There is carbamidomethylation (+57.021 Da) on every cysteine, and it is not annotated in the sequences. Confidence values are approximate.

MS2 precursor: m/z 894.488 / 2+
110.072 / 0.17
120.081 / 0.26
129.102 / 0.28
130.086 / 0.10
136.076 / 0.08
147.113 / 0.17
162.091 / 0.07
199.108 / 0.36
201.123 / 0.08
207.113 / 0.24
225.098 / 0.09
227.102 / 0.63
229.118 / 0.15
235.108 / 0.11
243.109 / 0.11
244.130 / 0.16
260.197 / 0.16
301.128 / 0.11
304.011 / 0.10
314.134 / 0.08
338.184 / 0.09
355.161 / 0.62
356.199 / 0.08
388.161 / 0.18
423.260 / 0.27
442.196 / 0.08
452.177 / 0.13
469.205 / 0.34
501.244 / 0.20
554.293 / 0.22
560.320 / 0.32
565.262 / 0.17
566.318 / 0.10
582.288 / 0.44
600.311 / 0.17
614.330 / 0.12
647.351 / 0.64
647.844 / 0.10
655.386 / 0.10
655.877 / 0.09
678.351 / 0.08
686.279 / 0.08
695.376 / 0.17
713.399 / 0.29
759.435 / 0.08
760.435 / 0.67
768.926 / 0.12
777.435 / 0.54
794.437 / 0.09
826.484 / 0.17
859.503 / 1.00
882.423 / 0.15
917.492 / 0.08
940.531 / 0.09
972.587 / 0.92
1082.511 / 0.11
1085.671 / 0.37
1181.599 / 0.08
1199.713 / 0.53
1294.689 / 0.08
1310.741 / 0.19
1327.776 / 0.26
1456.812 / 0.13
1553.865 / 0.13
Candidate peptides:
- FSPEQNLIVLSHYLK (very high)
Modifications: none
Molecular formula: C84H130N20O23
Calculated monoisotopic mass: 1786.9618 Da
Explained intensity: 80%
Taxon: Helicobacter cinaedi
Stretches of unproven order: F1-S2
Fragment matches: imm(H) 110.072, imm(F) 120.081, y1-H2O 129.102, y1-NH3 130.086, imm(Y) 136.076, y1 147.113, int. PE-CO 199.108, int. LS 201.123, a2 207.113, int. SH 225.098, int. PE 227.102, b2 235.108, int. QN 243.109, y2 260.197, int. HY 301.128, int. SPE 314.134, int. LSH 338.184, int. PEQ 355.161, int. SHY 388.161, y3 423.260, int. SPEQ 442.196, int. PEQN 469.205, int. LSHY 501.244, y4 560.320, int. PEQNL 582.288, y5 647.351, y11-H2O^2 655.386, y11-NH3^2 655.877, b6-NH3 686.279, int. PEQNLI 695.376, y6 760.435, y13-NH3^2 768.926, y13^2 777.435, y7 859.503, y8 972.587, y9 1085.671, y10 1199.713, y11-NH3 1310.741, y11 1327.776, y12 1456.812, y13 1553.865

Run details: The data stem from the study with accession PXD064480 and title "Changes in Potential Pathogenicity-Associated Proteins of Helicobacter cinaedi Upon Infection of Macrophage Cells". The origin of the sample is Helicobacter cinaedi CCUG 18818 = ATCC BAA-847. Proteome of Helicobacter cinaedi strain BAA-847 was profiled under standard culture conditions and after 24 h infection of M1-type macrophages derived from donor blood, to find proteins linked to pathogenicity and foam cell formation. Bacterial cells lysed in SDS/urea, reduced with DTT, alkylated with iodoacetamide, trypsin digested, StageTip desalted; nanoLC on 50 cm C18 column, Q Exactive HF-X DDA top-15 HCD; Mascot and X! Tandem search. Sample details: strain: ATCC BAA-847. Cleaved with trypsin.